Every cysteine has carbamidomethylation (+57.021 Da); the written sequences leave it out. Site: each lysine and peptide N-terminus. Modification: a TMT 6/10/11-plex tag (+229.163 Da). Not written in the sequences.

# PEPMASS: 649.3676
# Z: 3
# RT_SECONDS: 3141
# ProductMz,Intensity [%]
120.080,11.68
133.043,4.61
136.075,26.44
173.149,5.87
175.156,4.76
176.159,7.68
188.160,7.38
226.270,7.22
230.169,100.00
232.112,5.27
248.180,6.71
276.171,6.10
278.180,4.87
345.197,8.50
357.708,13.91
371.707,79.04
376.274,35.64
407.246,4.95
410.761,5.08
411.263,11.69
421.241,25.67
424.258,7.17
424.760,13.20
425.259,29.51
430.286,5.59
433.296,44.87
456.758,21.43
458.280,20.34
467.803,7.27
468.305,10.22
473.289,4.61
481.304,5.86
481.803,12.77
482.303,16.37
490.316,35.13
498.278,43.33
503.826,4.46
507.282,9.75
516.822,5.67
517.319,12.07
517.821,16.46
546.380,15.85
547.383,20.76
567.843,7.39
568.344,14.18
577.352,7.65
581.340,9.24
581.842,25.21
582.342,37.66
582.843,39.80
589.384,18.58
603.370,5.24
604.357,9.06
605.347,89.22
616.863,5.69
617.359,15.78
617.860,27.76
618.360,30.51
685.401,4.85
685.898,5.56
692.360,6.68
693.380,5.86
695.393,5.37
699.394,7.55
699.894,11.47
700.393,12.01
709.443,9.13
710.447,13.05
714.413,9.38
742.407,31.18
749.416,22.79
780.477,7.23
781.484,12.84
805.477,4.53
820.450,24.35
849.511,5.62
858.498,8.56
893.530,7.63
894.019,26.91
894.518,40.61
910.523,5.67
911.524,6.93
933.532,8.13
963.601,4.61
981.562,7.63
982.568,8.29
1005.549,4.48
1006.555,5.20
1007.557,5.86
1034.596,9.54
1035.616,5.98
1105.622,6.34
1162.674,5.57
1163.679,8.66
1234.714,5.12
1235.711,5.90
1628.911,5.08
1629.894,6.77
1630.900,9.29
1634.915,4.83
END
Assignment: DIFHVATLACVNK
Reliability: very high
Other possibilities: none close
Modifications: only the fixed ones
Bonds covered: 12 of 12
Source protein: Rho-related GTP-binding protein RhoE (RND3, P61587)
Protein positions: 188-200
Organism: Homo sapiens
Measured neutral mass: 1945.081 Da
Stretches of unproven order: none
Peak assignments:
m/z 120.080: F immonium
m/z 133.043: C(cam) immonium
m/z 230.169: cleaved tag
m/z 345.197: b1
m/z 371.707: b4^2
m/z 376.274: y1
m/z 421.241: b5^2
m/z 430.286: a2
m/z 456.758: b6^2
m/z 458.280: b2
m/z 473.289: y2-NH3
m/z 490.316: y2
m/z 498.278: b7-H2O^2
m/z 507.282: b7^2
m/z 577.352: a3
m/z 589.384: y3
m/z 605.347: b3
m/z 714.413: a4
m/z 742.407: b4
m/z 749.416: y4
m/z 820.450: y5
m/z 933.532: y6
m/z 1105.622: y8

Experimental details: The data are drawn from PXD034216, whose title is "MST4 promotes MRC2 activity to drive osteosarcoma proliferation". Sample: Homo sapiens. Experimental condition: strain: SaOS-2; material: osteosarcoma cells; tmt mix: MST4 overexpression and empty vector control, three replicates each. The peptides come from proteins digested with trypsin. Instrument: Orbitrap Fusion, HCD.